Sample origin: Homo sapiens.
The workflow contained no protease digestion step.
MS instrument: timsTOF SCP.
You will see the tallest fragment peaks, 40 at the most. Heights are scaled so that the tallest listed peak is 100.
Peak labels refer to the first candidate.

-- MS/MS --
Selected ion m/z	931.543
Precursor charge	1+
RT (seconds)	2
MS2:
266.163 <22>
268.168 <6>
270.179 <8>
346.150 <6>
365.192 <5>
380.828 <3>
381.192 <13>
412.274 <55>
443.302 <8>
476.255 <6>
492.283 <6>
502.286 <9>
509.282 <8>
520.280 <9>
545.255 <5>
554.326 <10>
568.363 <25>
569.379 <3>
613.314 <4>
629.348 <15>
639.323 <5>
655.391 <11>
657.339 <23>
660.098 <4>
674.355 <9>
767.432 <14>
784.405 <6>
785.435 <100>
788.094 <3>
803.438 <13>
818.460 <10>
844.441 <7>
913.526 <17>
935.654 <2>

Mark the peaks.
266.163 = int. HK, 381.192 = int. SGVH, 412.274 = y3, 492.283 = a5, 520.280 = b5, 568.363 = y5, 629.348 = a6, 639.323 = b6-H2O, 655.391 = y6, 657.339 = b6, 767.432 = b7-H2O, 785.435 = b7, 818.460 = y7, 913.526 = prec-H2O

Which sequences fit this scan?
LYSGVHKK - very strong

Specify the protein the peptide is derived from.
SAM and SH3 domain-containing protein 1 (SASH1, O94885), residues 306 to 313.

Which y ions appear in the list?
y3, y5, y6 and y7.

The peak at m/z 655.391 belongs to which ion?
The ion y6 accounts for m/z 655.391: the last 6 residues (SGVHKK), charge 1+.